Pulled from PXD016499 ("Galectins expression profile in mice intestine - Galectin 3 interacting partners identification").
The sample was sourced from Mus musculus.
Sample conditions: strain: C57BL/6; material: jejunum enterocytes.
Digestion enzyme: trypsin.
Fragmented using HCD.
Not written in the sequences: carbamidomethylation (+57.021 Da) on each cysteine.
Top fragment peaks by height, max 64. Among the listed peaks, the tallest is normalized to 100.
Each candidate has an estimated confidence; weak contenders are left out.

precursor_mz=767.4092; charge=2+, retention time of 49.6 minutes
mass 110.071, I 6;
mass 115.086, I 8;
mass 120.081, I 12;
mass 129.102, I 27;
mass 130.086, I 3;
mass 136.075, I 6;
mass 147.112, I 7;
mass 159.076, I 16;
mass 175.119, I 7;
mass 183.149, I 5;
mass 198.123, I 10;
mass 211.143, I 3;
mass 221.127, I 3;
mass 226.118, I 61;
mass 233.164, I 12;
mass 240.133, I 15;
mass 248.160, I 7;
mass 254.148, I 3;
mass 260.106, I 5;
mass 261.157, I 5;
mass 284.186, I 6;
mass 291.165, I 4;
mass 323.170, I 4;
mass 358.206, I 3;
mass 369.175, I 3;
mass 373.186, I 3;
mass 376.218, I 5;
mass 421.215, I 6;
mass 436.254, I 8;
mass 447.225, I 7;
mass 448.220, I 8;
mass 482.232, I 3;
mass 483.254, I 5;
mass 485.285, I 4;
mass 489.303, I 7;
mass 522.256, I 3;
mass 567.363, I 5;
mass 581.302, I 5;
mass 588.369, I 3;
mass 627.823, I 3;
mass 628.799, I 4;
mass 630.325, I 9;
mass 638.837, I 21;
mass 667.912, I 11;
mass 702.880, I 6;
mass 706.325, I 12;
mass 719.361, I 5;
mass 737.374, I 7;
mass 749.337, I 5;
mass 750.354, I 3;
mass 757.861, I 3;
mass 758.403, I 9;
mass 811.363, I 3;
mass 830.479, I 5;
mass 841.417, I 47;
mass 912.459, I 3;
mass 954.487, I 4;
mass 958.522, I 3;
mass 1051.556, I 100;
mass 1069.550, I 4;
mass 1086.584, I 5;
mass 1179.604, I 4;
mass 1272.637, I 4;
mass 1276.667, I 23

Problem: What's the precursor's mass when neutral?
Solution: Mass (neutral) 1532.804 Da, computed as (m/z − 1.00728) × 2.

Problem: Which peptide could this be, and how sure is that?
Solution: EKPQPIPYVYGSR
Est. probability: 99%
Runners-up: n/a

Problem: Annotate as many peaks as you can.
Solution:
136.075  imm(Y)
175.119  y1
183.149  internal PI-CO
198.123  internal PQ-CO
211.143  internal PI
226.118  internal PQ
240.133  b2-H2O
323.170  internal PQP
421.215  y7++
436.254  internal PQPI
482.232  y4
483.254  b4
581.302  y5
627.823  b11-H2O++
630.325  y11-NH3++
638.837  y11++
702.880  y12++
758.403  precursor-H2O++
841.417  y7
954.487  y8
1051.556  y9
1179.604  y10
1272.637  b11
1276.667  y11

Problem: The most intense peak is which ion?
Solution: m/z 1051.556 corresponds to y9, i.e. the last 9 residues (PIPYVYGSR), charge 1+.

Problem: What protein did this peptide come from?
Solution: Glucose-6-phosphate 1-dehydrogenase X (G6pdx, Q00612), residues 475 to 487.